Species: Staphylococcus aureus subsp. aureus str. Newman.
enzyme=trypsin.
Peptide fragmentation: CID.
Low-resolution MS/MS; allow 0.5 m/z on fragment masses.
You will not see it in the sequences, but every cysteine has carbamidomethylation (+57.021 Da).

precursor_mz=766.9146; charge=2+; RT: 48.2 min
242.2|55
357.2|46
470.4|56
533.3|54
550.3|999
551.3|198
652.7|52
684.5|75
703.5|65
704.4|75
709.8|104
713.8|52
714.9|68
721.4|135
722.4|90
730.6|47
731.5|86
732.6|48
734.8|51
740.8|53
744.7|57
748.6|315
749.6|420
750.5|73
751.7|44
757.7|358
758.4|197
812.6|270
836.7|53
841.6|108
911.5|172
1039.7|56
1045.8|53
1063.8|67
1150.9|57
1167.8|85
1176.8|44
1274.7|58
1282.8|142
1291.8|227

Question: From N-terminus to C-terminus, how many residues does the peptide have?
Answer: The peptide has 14 residues.

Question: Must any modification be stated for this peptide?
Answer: Yes, list a heavy SILAC label on K2 and a heavy SILAC label on K14.

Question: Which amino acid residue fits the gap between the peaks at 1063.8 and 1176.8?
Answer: The difference is 113.0, which corresponds to leucine or isoleucine (L/I), residue mass 113.1.

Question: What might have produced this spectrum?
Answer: NK(+8)DQQVGATILDSK(+8)
Confidence in the match: 99%

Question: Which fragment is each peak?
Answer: precursor-H2O++ 757.7, y8 812.6, b12 1291.8, y9 911.5, y12 1282.8, b6 721.4, y13++ 709.8, y11 1167.8, y6 684.5, b6-NH3 704.4, b10 1063.8, b6-H2O 703.5, b12-NH3 1274.7, y11-NH3 1150.9, y4 470.4, y10 1039.7, y2 242.2, b10-H2O 1045.8, y3 357.2, b11 1176.8

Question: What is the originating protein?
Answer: Penicillin binding protein 2 (pbpB, A0A0H3KCS5), residues 355 to 368.

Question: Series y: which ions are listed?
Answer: y2, y3, y4, y6, y8, y9, y10, y11, y12 and y13.